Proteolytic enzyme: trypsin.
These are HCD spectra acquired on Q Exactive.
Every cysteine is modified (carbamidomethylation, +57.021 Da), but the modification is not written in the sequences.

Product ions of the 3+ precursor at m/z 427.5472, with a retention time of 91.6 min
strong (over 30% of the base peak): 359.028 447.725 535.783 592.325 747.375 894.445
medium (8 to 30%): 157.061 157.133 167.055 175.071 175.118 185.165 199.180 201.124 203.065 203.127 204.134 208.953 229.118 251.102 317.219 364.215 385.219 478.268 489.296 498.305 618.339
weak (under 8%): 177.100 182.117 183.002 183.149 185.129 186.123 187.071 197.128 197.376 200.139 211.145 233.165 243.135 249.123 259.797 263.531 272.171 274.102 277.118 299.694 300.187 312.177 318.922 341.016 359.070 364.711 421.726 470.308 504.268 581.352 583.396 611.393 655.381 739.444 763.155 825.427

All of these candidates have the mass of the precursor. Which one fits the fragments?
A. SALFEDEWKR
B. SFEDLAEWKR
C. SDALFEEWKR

C. Tally of matched b and y ions: 3 for A, 3 for B and 9 for C.

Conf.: high, 99%
Marked peaks:
mz,ion
175.071,a2
175.118,y1
203.065,b2
274.102,b3
447.725,y6^2
489.296,y3
504.268,y7^2
618.339,y4
747.375,y5
894.445,y6